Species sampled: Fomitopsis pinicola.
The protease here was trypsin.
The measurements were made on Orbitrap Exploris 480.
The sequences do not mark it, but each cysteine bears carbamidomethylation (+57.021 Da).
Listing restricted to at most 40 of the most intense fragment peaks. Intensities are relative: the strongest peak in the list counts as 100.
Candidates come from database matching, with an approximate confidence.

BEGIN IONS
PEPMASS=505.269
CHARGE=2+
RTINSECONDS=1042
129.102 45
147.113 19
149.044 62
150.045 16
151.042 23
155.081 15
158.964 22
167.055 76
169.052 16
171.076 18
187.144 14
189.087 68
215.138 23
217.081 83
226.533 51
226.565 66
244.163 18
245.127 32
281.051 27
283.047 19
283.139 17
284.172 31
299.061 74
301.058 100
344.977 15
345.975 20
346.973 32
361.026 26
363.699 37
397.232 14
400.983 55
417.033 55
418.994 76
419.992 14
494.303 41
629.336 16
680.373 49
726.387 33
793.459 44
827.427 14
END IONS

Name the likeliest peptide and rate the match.
SELGEPIHK
Match confidence: near certain

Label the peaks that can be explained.
129.102: y1-H2O, 147.113: y1, 189.087: a2, 217.081: b2, 284.172: y2, 397.232: y7++, 680.373: y6, 793.459: y7

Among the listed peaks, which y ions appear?
y1, y2, y6 and y7.

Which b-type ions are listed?
b2.

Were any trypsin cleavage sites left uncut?
No site was missed.

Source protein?
Fatty acid synthase subunit alpha (DAEQUDRAFT_367722, A0A165PA52, Daedalea quercina), residues 844 to 852; number of other genes with the same peptide: 2.